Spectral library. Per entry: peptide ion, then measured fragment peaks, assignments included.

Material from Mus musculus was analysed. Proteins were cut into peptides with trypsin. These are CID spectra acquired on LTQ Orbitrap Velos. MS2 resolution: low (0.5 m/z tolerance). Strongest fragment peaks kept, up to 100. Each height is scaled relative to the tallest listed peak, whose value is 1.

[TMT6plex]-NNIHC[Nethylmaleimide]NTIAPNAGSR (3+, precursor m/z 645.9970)
1) 301.26 0.03
2) 354.76 0.11 b4(2+)
3) 414.32 0.04
4) 445.73 0.03
5) 446.53 0.04
6) 454.90 0.10
7) 458.21 0.07 b2
8) 459.23 0.04
9) 468.66 0.11 b5(2+)
10) 469.46 0.09
11) 489.24 0.06
12) 505.15 0.04
13) 511.75 0.08
14) 513.16 0.04
15) 525.90 0.30
16) 540.29 0.04
17) 553.44 0.05
18) 554.29 0.13 b3-NH3
19) 555.08 0.10
20) 558.66 0.04
21) 563.47 0.04
22) 567.52 1.00 b7-H2O(2+)
23) 568.39 0.14
24) 571.36 0.23 b3
25) 572.42 0.10 b3 iso1
26) 575.43 0.04
27) 576.53 0.45 b7(2+)
28) 577.33 0.08
29) 579.38 0.06
30) 587.28 0.07
31) 588.23 0.05
32) 593.06 0.07
33) 597.12 0.07
34) 598.25 0.11
35) 600.44 0.06
36) 601.39 0.48 y6
37) 602.32 0.23 y6 iso1
38) 603.26 0.05
39) 605.62 0.06
40) 606.52 0.05
41) 608.18 0.05
42) 609.14 0.07
43) 610.19 0.23
44) 611.11 0.16
45) 613.70 0.05
46) 614.37 0.99
47) 615.31 0.30
48) 616.10 0.04
49) 618.75 0.13
50) 619.61 0.07
51) 621.83 0.08
52) 623.03 0.08
53) 624.06 0.55 b8-H2O(2+)
54) 624.81 0.16
55) 626.41 0.08
56) 628.33 0.15
57) 629.17 0.04
58) 629.84 0.10
59) 631.12 0.04
60) 631.96 0.15
61) 632.96 0.23 b8(2+)
62) 634.50 0.23
63) 635.51 0.14
64) 637.49 0.31
65) 638.56 0.05
66) 640.44 0.55
67) 659.11 0.05
68) 659.89 0.10
69) 666.58 0.03
70) 668.53 0.32 b9(2+)
71) 669.29 0.09
72) 672.31 0.57 y7
73) 673.35 0.32 y7 iso1
74) 674.35 0.04
75) 683.62 0.03
76) 708.39 0.14 b4
77) 709.51 0.08
78) 731.11 0.03
79) 742.99 0.04
80) 785.42 0.27 y8
81) 786.42 0.12 y8 iso1
82) 787.43 0.04
83) 798.24 0.05
84) 809.17 0.12
85) 810.03 0.08
86) 810.75 0.08
87) 823.98 0.03
88) 838.15 0.04
89) 845.82 0.08
90) 886.55 0.09 y9
91) 887.51 0.07
92) 890.28 0.05
93) 892.28 0.04
94) 983.61 0.04
95) 1000.53 0.13 y10
96) 1001.55 0.06 y10 iso1
97) 1002.80 0.04
98) 1136.58 0.05
99) 1228.51 0.05 y11
100) 1229.51 0.06
Assignment confidence: 99%

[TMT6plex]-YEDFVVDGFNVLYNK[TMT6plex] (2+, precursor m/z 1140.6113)
1) 376.30 0.23 y1
2) 634.32 0.13
3) 637.29 0.55 b3
4) 638.37 0.28 b3 iso1
5) 653.43 0.13 y3
6) 654.27 0.12
7) 766.46 0.15 y4
8) 767.50 0.10
9) 784.36 0.19 b4
10) 785.34 0.14
11) 803.35 0.14
12) 883.32 0.33 b5
13) 884.48 0.29
14) 929.62 0.13
15) 934.64 0.12
16) 982.45 0.32 b6
17) 983.40 0.22 b6 iso1
18) 984.59 0.13
19) 995.21 0.15
20) 1000.50 0.16
21) 1006.42 0.67
22) 1007.51 0.20
23) 1011.81 0.14
24) 1037.86 0.13
25) 1044.31 0.32
26) 1045.30 0.13
27) 1048.82 0.13
28) 1061.80 0.13
29) 1076.43 0.16
30) 1077.51 0.12
31) 1079.21 0.15
32) 1082.09 0.28
33) 1087.15 0.16
34) 1092.32 0.35
35) 1096.35 0.11
36) 1097.46 0.96 b7
37) 1098.46 0.80 b7 iso1
38) 1099.31 0.12
39) 1101.07 0.28
40) 1104.28 0.11
41) 1107.84 0.11
42) 1108.52 0.25
43) 1119.18 0.17
44) 1119.98 0.20
45) 1123.47 0.25
46) 1127.20 0.15
47) 1132.09 0.17
48) 1169.24 0.13
49) 1182.84 0.11
50) 1183.57 1.00 y8
51) 1184.68 0.82 y8 iso1
52) 1185.71 0.21
53) 1203.32 0.14
54) 1210.86 0.12
55) 1215.01 0.11
56) 1216.17 0.29
57) 1220.83 0.10
58) 1234.47 0.16
59) 1235.71 0.14
60) 1236.85 0.25
61) 1253.77 0.14
62) 1254.60 0.11
63) 1263.90 0.13
64) 1278.31 0.13
65) 1281.62 0.24 y9-NH3
66) 1282.99 0.12
67) 1291.86 0.16
68) 1293.85 0.11
69) 1296.12 0.18
70) 1298.57 0.35 y9
71) 1299.61 0.36
72) 1301.35 0.18
73) 1302.35 0.15
74) 1313.55 0.15
75) 1316.01 0.11
76) 1318.58 0.19
77) 1339.56 0.10
78) 1356.99 0.11
79) 1361.65 0.15
80) 1373.92 0.15
81) 1380.79 0.10
82) 1388.12 0.14
83) 1391.32 0.12
84) 1394.76 0.13
85) 1396.27 0.49
86) 1397.43 0.40
87) 1398.76 0.43
88) 1399.76 0.15
89) 1409.87 0.13
90) 1410.78 0.21
91) 1491.84 0.12
92) 1497.82 0.24
93) 1515.66 0.16
94) 1516.68 0.11
95) 1565.95 0.14
96) 1627.80 0.16 b12
97) 1628.86 0.16 b12 iso1
98) 1643.90 0.23 y12
99) 1644.87 0.58
100) 1759.77 0.14
Assignment confidence: 99%

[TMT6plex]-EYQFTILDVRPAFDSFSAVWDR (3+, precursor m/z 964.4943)
1) 412.28 0.02
2) 468.64 0.02
3) 525.64 0.02
4) 594.10 0.02
5) 646.16 0.03 y5
6) 650.43 0.02
7) 651.33 0.02
8) 654.98 0.02
9) 686.43 0.07
10) 687.43 0.04
11) 746.13 0.02
12) 748.23 0.04
13) 748.97 0.02
14) 754.04 0.02
15) 755.16 0.02
16) 777.94 0.02
17) 818.64 0.04
18) 827.09 1.00 y14(2+)
19) 827.99 0.17
20) 828.97 0.03
21) 867.15 0.02
22) 868.01 0.02
23) 880.47 0.02
24) 881.28 0.02
25) 898.39 0.03 b5
26) 914.27 0.02
27) 918.54 0.02
28) 919.43 0.02
29) 936.32 0.02
30) 938.11 0.02
31) 947.28 0.02
32) 950.24 0.04
33) 954.29 0.05
34) 967.40 0.02
35) 968.54 0.02
36) 993.57 0.02
37) 1000.56 0.02
38) 1006.78 0.02
39) 1011.58 0.04 b6
40) 1012.56 0.03 b6 iso1
41) 1030.88 0.02
42) 1036.44 0.03
43) 1043.52 0.03
44) 1052.25 0.02
45) 1075.54 0.03
46) 1088.56 0.03
47) 1092.40 0.02
48) 1096.51 0.05
49) 1104.56 0.02
50) 1105.84 0.02
51) 1111.39 0.02
52) 1124.21 0.08
53) 1125.22 0.02
54) 1129.89 0.03
55) 1136.19 0.04
56) 1137.28 0.06
57) 1138.20 0.02
58) 1139.44 0.04
59) 1154.39 0.02
60) 1159.46 0.06
61) 1161.33 0.03
62) 1173.14 0.03
63) 1174.28 0.02
64) 1176.61 0.02
65) 1177.52 0.03
66) 1194.32 0.02
67) 1196.24 0.02
68) 1203.88 0.02
69) 1209.03 0.06
70) 1210.15 0.03
71) 1224.35 0.02
72) 1229.55 0.02
73) 1230.45 0.03
74) 1239.53 0.36 b8
75) 1240.56 0.31 b8 iso1
76) 1241.61 0.06
77) 1242.39 0.02
78) 1243.50 0.02
79) 1247.80 0.02
80) 1259.07 0.05
81) 1267.62 0.05
82) 1283.68 0.02
83) 1296.39 0.03
84) 1308.79 0.03
85) 1338.61 0.02 b9
86) 1347.20 0.02
87) 1350.47 0.02
88) 1359.66 0.11 b21(2+)
89) 1360.50 0.05
90) 1361.16 0.02
91) 1367.34 0.02
92) 1368.22 0.11
93) 1369.31 0.04
94) 1373.04 0.02
95) 1397.60 0.05 y12
96) 1398.59 0.09
97) 1399.56 0.02
98) 1478.56 0.03
99) 1479.58 0.03
100) 1480.55 0.02
Assignment confidence: 99%

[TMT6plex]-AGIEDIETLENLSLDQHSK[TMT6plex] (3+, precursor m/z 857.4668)
1) 301.00 0.08 y3(2+) or b4(2+)
2) 347.12 0.08
3) 356.00 0.10
4) 356.84 0.07
5) 376.41 0.14 y1
6) 462.74 0.08
7) 463.39 0.46 y2
8) 479.25 0.12 b7(2+) or y6(2+)
9) 496.17 0.07
10) 499.39 0.06
11) 512.28 0.07
12) 513.29 0.06
13) 520.96 0.17
14) 522.26 0.08 y7(2+)
15) 523.09 0.07
16) 529.77 0.15
17) 563.99 0.06
18) 577.35 0.17 b9-H2O(2+)
19) 578.22 0.10
20) 579.13 0.13 y8(2+)
21) 582.33 0.07
22) 586.55 0.06 b9(2+)
23) 600.38 0.35 y3 or b4
24) 601.45 0.09
25) 636.08 0.19 y9(2+)
26) 642.38 0.06
27) 698.94 0.07 b11-H2O(2+)
28) 699.80 0.06
29) 711.36 0.10
30) 715.44 0.36 b5
31) 716.38 0.11 b5 iso1
32) 724.55 0.09
33) 728.39 0.14 y4
34) 764.30 0.32 b12(2+)
35) 764.99 0.23
36) 766.00 0.07
37) 799.21 0.16
38) 819.48 0.07
39) 823.19 0.11
40) 828.50 0.24 b6
41) 829.59 0.13 b6 iso1
42) 834.07 0.10
43) 836.76 0.08
44) 841.87 0.08
45) 842.63 0.11
46) 843.38 0.27 y5
47) 844.51 0.17 y5 iso1
48) 845.82 0.16
49) 846.71 0.16
50) 896.04 0.06
51) 928.98 0.18 y14(2+)
52) 947.88 0.33
53) 955.34 0.08
54) 956.48 0.14 y6
55) 957.48 0.33 b7
56) 958.46 0.16 b7 iso1
57) 969.30 0.07
58) 981.38 0.07
59) 991.13 0.06
60) 992.93 0.06
61) 1025.49 0.06 y7-H2O
62) 1026.70 0.06
63) 1030.23 0.09
64) 1032.82 0.19
65) 1040.52 0.23 b8-H2O
66) 1041.55 0.13 b8-H2O iso1
67) 1043.69 1.00 y7
68) 1044.54 0.34 y7 iso1
69) 1045.81 0.11 b17-H2O(2+)
70) 1046.85 0.07
71) 1054.75 0.38 b17(2+)
72) 1055.42 0.06
73) 1058.58 0.18 b8
74) 1059.50 0.14 b8 iso1
75) 1087.45 0.19
76) 1088.50 0.10
77) 1089.62 0.11
78) 1098.32 0.19 b18(2+) or y17-H2O(2+)
79) 1099.02 0.14
80) 1107.24 0.09 y17(2+)
81) 1120.51 0.11
82) 1136.23 0.11
83) 1156.64 0.07 y8
84) 1171.66 0.15 b9
85) 1172.69 0.16
86) 1189.78 0.08
87) 1197.97 0.06
88) 1207.45 0.08
89) 1208.36 0.15
90) 1209.18 0.08
91) 1270.68 0.07 y9
92) 1300.56 0.16 b10
93) 1301.65 0.24
94) 1399.81 0.06 y10
95) 1400.63 0.07 y10 iso1
96) 1415.62 0.10
97) 1527.75 0.11 b12
98) 1528.82 0.12 b12 iso1
99) 1614.90 0.08 b13
100) 1843.97 0.12
Assignment confidence: 99%

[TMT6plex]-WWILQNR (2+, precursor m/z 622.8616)
1) 229.45 0.03
2) 230.16 0.34
3) 242.33 0.03
4) 255.05 0.03
5) 272.18 0.07
6) 339.24 0.02
7) 366.17 0.06
8) 376.27 0.06
9) 377.32 0.05
10) 378.28 0.04
11) 382.27 0.03
12) 383.22 0.03
13) 388.30 0.13 a1
14) 400.21 0.03 y3-NH3
15) 416.24 0.33 b1
16) 417.28 0.10
17) 489.33 0.04
18) 490.33 0.05
19) 491.35 0.04
20) 496.34 0.03
21) 513.53 0.12
22) 522.87 0.05
23) 527.39 0.04
24) 530.29 0.18 y4
25) 531.22 0.03 y4 iso1
26) 542.61 0.03
27) 551.86 0.04
28) 557.21 0.03
29) 573.15 0.02
30) 574.45 0.07
31) 583.60 0.04
32) 584.27 0.04 b2-H2O
33) 587.41 0.13
34) 590.63 0.03
35) 591.58 0.04
36) 592.41 0.05
37) 593.43 0.03
38) 599.74 0.03
39) 600.61 0.09
40) 601.55 0.05
41) 602.31 0.40 b2
42) 603.41 0.06 b2 iso1
43) 604.98 0.05
44) 605.82 0.07
45) 607.77 0.25
46) 608.75 0.18
47) 613.77 0.12 precursor-H2O(2+)
48) 614.41 0.43
49) 615.69 0.03
50) 616.63 0.06
51) 641.53 0.02
52) 643.38 0.29 y5
53) 644.52 0.09 y5 iso1
54) 648.37 0.02
55) 652.41 0.02
56) 653.36 0.05
57) 654.44 0.03
58) 673.57 0.09
59) 674.35 0.03
60) 680.95 0.02
61) 687.40 0.06 a3
62) 714.13 0.06
63) 715.37 0.62 b3
64) 716.41 0.06 b3 iso1
65) 721.07 0.02
66) 746.78 0.02
67) 754.40 0.05
68) 755.44 0.05
69) 756.31 0.02
70) 782.31 0.03
71) 792.64 0.03
72) 811.55 0.04
73) 812.51 0.05
74) 814.43 0.06
75) 828.46 0.51 b4
76) 829.42 1.00 y6
77) 830.42 0.15 y6 iso1
78) 845.56 0.03
79) 858.33 0.03
80) 867.50 0.05
81) 868.56 0.09
82) 869.43 0.03
83) 928.49 0.02
84) 945.47 0.02
85) 955.59 0.03
86) 956.53 0.29 b5
87) 957.48 0.05 b5 iso1
88) 973.57 0.02
89) 1015.51 0.43
90) 1016.54 0.05
91) 1042.53 0.03
92) 1070.55 0.21 b6
93) 1071.61 0.06 b6 iso1
94) 1072.65 0.04
95) 1086.54 0.25
96) 1087.53 0.49
97) 1088.56 0.42
98) 1089.57 0.42
99) 1090.55 0.42
100) 1091.61 0.05
Assignment confidence: 99%

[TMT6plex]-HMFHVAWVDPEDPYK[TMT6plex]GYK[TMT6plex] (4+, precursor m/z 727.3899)
1) 376.36 0.03 y1
2) 377.75 0.09
3) 391.77 0.19 b4(2+)
4) 427.23 0.04
5) 441.44 0.17 b5(2+)
6) 476.89 0.41 b6(2+)
7) 505.51 0.04
8) 519.26 0.04
9) 548.06 0.07
10) 555.11 0.03
11) 555.95 0.07
12) 556.65 0.05
13) 569.74 0.17 b7(2+)
14) 570.42 0.11
15) 593.01 0.02
16) 601.82 0.03
17) 605.44 0.02
18) 606.69 0.04
19) 607.47 0.64 y6(2+)
20) 608.52 0.07
21) 618.57 0.03
22) 619.52 0.27 b8(2+)
23) 631.22 0.04
24) 645.30 0.09 b3
25) 646.45 0.04 b3 iso1
26) 649.58 0.03
27) 652.28 0.03
28) 659.30 0.04
29) 665.06 0.05
30) 668.18 0.02
31) 675.40 0.03
32) 676.25 0.03
33) 677.01 0.53 b9(2+)
34) 678.27 0.04
35) 683.74 0.03
36) 686.71 0.03
37) 695.34 0.04
38) 696.57 0.04
39) 699.31 0.03
40) 700.53 0.03
41) 702.62 0.03
42) 703.61 0.04
43) 704.58 0.03
44) 705.31 0.04
45) 706.04 0.06
46) 706.94 0.06
47) 708.09 0.03
48) 709.30 0.07
49) 710.67 0.05
50) 712.25 0.14
51) 713.26 0.06
52) 715.41 0.03
53) 716.38 0.04
54) 718.41 0.08
55) 719.35 0.05
56) 721.50 0.03
57) 748.02 0.03
58) 757.59 0.03
59) 758.59 0.03
60) 759.46 0.03
61) 769.76 0.03
62) 771.04 0.03
63) 777.99 1.00 y9(2+)
64) 779.10 0.15
65) 781.36 0.03
66) 782.42 0.07 b4
67) 785.87 0.03
68) 790.33 0.03
69) 823.07 0.04
70) 835.33 0.36 y10(2+)
71) 835.99 0.23
72) 837.01 0.05
73) 838.18 0.04
74) 847.34 0.23 b12(2+)
75) 847.97 0.10
76) 848.95 0.03
77) 867.51 0.04
78) 869.78 0.03
79) 879.30 0.03
80) 881.37 0.04 b5
81) 884.98 0.31 y11(2+)
82) 885.97 0.03
83) 886.82 0.03
84) 888.00 0.03
85) 891.15 0.03
86) 903.20 0.03
87) 917.27 0.06
88) 952.46 0.03 b6
89) 976.10 0.03
90) 977.24 0.02
91) 978.11 0.31 y12(2+)
92) 979.19 0.08
93) 1003.54 0.03
94) 1011.35 0.03
95) 1012.24 0.07
96) 1013.55 0.46 y13(2+)
97) 1014.66 0.08
98) 1063.13 0.07
99) 1279.52 0.03
100) 1352.68 0.04 b9
Assignment confidence: 98%